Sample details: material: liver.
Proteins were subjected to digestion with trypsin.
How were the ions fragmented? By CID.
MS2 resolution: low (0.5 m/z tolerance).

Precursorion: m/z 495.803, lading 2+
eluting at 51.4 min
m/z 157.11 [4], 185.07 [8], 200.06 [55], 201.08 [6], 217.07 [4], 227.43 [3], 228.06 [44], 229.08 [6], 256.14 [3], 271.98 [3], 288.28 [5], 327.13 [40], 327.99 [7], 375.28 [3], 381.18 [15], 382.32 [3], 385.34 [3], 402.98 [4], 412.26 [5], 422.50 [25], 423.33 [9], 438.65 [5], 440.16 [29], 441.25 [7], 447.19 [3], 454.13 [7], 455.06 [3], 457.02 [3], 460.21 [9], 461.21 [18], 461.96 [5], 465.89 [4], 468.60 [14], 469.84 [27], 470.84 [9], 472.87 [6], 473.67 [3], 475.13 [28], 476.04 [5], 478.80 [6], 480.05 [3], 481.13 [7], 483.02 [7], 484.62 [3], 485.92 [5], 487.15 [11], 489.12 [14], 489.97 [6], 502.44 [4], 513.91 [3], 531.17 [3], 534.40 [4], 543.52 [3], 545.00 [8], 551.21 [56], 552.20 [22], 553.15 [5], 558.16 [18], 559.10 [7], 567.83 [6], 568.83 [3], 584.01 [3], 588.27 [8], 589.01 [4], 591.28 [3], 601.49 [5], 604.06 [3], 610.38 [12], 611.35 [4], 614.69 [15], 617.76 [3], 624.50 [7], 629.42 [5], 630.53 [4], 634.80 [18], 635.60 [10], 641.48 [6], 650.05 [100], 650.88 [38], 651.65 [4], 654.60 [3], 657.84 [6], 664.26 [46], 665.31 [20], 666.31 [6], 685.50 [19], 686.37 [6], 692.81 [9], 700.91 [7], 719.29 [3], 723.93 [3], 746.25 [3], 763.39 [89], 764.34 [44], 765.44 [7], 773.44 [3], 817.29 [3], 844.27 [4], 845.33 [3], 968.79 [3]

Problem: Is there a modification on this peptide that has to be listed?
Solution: Yes. What should be reported: carbamidomethylation on the N-terminus.

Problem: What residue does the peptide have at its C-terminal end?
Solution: K, lysine.

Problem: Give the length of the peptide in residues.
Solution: It contains 9 residues.

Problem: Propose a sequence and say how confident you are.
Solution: {"(cam)-GLVLGIYAK": "fairly high"}

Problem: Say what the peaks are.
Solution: a2 (200.06), b2 (228.06), b3 (327.13), y3 (381.18), b4 (440.16), b4+i (441.25), y5 (551.21), y5+i (552.20), b6 (610.38), b6+i (611.35), y6 (664.26), y6+i (665.31), y7 (763.39), y7+i (764.34), b7 (773.44)